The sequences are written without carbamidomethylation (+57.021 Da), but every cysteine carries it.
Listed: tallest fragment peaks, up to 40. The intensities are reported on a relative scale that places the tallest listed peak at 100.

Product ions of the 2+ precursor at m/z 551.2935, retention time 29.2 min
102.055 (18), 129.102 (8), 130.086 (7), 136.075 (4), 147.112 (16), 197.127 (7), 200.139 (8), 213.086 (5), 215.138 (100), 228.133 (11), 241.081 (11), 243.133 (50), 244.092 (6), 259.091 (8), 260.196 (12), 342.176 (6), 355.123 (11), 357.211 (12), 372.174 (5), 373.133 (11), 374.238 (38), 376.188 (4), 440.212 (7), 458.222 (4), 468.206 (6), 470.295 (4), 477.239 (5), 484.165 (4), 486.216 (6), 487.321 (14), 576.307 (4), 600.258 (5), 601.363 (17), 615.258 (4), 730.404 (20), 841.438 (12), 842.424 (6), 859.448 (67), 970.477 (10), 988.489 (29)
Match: LEEENINLK
Conf.: secure, 99%
Modifications: none
Backbone bonds with an ion: 8 of 8
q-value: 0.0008
From protein: Major antigen-like (LOC116302485, A0A6P8ILG1)
Position in protein: 1583-1591
Measured neutral mass: 1100.572 Da
Ion assignments:
102.055 18 imm(E)
129.102 8 y1-H2O
130.086 7 y1-NH3
136.075 4 unknown
147.112 16 y1
197.127 7 unknown
200.139 8 internal NI-CO
213.086 5 unknown
215.138 100 a2
228.133 11 internal NI
241.081 11 internal EE-H2O
243.133 50 b2
244.092 6 internal EN
259.091 8 internal EE
260.196 12 y2
342.176 6 internal NIN
355.123 11 internal EEN-H2O
357.211 12 y3-NH3
372.174 5 b3
373.133 11 internal EEN
374.238 38 y3
376.188 4 unknown
440.212 7 unknown
458.222 4 unknown
468.206 6 unknown
470.295 4 y4-NH3
477.239 5 unknown
484.165 4 unknown
486.216 6 internal EENI
487.321 14 y4
576.307 4 unknown
600.258 5 unknown
601.363 17 y5
615.258 4 b5
730.404 20 y6
841.438 12 y7-H2O
842.424 6 y7-NH3
859.448 67 y7
970.477 10 y8-H2O
988.489 29 y8

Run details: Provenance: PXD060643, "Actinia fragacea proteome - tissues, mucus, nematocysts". Species: Actinia fragacea. The sample: extract: SDT buffer protein extract, trypsin digest. For digestion, trypsin was used. Instrument used: Q Exactive HF.